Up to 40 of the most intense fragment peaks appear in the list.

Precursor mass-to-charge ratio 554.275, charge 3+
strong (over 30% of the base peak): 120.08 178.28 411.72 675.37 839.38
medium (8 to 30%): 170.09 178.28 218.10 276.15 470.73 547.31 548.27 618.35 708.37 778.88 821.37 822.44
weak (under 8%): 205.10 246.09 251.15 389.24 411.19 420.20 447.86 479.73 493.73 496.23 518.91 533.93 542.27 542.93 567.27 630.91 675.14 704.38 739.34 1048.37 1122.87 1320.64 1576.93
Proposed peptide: NMIHAGGGTFGASAIEK, near certain, 99%
Modified residues: none | Elemental formula: C71H113N21O23S | Calculated mass: 1659.8039 Da | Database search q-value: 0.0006 | Observed mass: 1659.803 Da
Labelled peaks: imm F = 120.08, internal FG = 205.10, a2 = 218.10, b2 = 246.09, internal IH = 251.15, y2 = 276.15, y3 = 389.24, b9-H2O(2+) = 411.19, y8(2+) = 411.72, b9(2+) = 420.20, b10(2+) = 493.73, b4 = 496.23, y5 = 547.31, precursor-H2O(3+) = 548.27, b5 = 567.27, y6 = 618.35, y7 = 675.37, y15(2+) = 708.37, b9-H2O = 821.37, y8 = 822.44, b9 = 839.38

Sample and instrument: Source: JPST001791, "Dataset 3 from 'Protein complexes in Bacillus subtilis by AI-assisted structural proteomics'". Origin (species): Bacillus subtilis subsp. subtilis str. 168. Sample details: strain: 168; material: cells, soluble proteome; treatment: in-cell crosslinking with DSSO; extract: crosslinked peptides enriched by cation exchange and size exclusion chromatography. Peptides were produced with trypsin as the protease. MS instrument: Orbitrap Fusion Lumos.